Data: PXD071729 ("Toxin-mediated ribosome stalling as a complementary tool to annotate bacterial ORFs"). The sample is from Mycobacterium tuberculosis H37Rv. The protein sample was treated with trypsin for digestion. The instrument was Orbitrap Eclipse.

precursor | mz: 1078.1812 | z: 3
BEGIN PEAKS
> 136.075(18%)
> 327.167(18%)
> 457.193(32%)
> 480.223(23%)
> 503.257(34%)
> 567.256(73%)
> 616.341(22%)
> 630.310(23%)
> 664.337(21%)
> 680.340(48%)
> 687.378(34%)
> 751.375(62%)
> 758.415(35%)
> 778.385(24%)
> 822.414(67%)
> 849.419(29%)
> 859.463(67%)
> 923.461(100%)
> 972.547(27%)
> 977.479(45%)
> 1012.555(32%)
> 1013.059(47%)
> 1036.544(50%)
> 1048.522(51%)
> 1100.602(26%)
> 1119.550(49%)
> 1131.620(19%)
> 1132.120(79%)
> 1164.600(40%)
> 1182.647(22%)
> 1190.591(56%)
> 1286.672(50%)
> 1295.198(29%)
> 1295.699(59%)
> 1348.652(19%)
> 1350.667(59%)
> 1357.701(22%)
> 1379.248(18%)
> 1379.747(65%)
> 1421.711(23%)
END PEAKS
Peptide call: VNEALHNAQAAASAYNDAAGEQLTAALSAM(+15.99)SR [99%]
Elemental formula: C133H214N42O50S; Explained intensity: 74%; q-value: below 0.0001; Source protein: ESX-1 secretion-associated protein EspL (espL, P9WJB9); Taxon: Mycobacterium tuberculosis
Ions assigned:
BEGIN PEAKS
> 136.075(18%) [immonium Y]
> 327.167(18%) [n/a]
> 457.193(32%) [n/a]
> 480.223(23%) [y_4]
> 503.257(34%) [y_5-CH4SO]
> 567.256(73%) [y_5]
> 616.341(22%) [y_6-CH4SO]
> 630.310(23%) [b_13-H2O^2+]
> 664.337(21%) [b_6]
> 680.340(48%) [y_6]
> 687.378(34%) [y_7-CH4SO]
> 751.375(62%) [y_7]
> 758.415(35%) [y_8-CH4SO]
> 778.385(24%) [b_7]
> 822.414(67%) [y_8]
> 849.419(29%) [b_8]
> 859.463(67%) [y_9-CH4SO]
> 923.461(100%) [y_9]
> 972.547(27%) [y_10-CH4SO]
> 977.479(45%) [b_9]
> 1012.555(32%) [n/a]
> 1013.059(47%) [n/a]
> 1036.544(50%) [y_10]
> 1048.522(51%) [b_10]
> 1100.602(26%) [y_11-CH4SO]
> 1119.550(49%) [b_11]
> 1131.620(19%) [n/a]
> 1132.120(79%) [n/a]
> 1164.600(40%) [y_11]
> 1182.647(22%) [n/a]
> 1190.591(56%) [b_12]
> 1286.672(50%) [y_13-CH4SO]
> 1295.198(29%) [n/a]
> 1295.699(59%) [n/a]
> 1348.652(19%) [b_14]
> 1350.667(59%) [y_13]
> 1357.701(22%) [y_14-CH4SO]
> 1379.248(18%) [n/a]
> 1379.747(65%) [n/a]
> 1421.711(23%) [y_14]
END PEAKS